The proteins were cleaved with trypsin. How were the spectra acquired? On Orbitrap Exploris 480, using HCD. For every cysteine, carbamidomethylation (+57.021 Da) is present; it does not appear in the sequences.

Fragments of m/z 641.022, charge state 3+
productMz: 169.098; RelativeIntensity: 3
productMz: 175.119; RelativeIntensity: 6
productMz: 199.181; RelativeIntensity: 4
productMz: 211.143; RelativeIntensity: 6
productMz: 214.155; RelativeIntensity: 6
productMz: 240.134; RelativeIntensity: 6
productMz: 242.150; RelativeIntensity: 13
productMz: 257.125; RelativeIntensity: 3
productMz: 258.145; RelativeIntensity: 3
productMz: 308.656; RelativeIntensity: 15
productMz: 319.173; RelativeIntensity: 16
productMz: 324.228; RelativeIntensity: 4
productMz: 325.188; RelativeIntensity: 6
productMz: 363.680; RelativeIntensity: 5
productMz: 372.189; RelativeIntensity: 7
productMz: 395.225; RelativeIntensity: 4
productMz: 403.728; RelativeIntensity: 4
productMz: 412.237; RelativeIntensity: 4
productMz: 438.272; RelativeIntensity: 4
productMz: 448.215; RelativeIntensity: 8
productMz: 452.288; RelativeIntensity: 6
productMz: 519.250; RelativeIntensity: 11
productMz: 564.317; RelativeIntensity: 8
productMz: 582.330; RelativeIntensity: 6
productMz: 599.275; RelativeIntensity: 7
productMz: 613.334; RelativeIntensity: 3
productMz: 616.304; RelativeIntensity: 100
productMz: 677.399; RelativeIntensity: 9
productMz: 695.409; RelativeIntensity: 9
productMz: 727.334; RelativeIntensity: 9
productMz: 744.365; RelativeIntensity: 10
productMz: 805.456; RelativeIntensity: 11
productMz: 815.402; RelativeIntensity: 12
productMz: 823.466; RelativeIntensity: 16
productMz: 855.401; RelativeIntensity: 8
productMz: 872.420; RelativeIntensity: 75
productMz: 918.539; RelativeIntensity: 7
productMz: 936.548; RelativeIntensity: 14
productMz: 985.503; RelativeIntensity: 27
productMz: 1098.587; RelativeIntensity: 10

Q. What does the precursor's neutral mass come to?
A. The calculation (m/z − 1.00728) × 3 returns 1920.044 Da.

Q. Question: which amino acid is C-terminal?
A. Residue: arginine (R).

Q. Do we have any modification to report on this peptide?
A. Nope.

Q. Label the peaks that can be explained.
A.
| m/z | ion |
|---|---|
| 175.119 | y1 +R |
| 319.173 | y3 +GS |
| 448.215 | y4 +E |
| 519.250 | y5 +A |
| 616.304 | y6 +P |
| 308.656 | y6^2 |
| 744.365 | y7 +Q |
| 815.402 | y8 +A |
| 872.420 | y9 +G |
| 985.503 | y10 +I |
| 1098.587 | y11 +I |
| 258.145 | b2 +EK |
| 372.189 | b3 +N |
| 582.330 | b5 +PL |
| 695.409 | b6 +I |
| 823.466 | b7 +Q |
| 412.237 | b7^2 |
| 936.548 | b8 +I |
| 599.275 | y6-NH3 |
| 727.334 | y7-NH3 |
| 363.680 | y7-H2O^2 |
| 855.401 | y9-NH3 |
| 240.134 | b2-H2O |
| 564.317 | b5-H2O |
| 677.399 | b6-H2O |
| 805.456 | b7-H2O |
| 403.728 | b7-NH3^2 |
| 918.539 | b8-H2O |
| 169.098 | internal-PA |
| 211.143 | internal-PL |
| 214.155 | internal-IQ-CO |
| 242.150 | internal-IQ |
| 257.125 | internal-GAQ |
| 324.228 | internal-PLI |
| 325.188 | internal-NPL |
| 438.272 | internal-NPLI |
| 452.288 | internal-PLIQ |

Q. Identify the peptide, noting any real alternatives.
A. EKNPLIQIIGAQPAEGSR
Match probability: 99%
Other possibilities: nothing close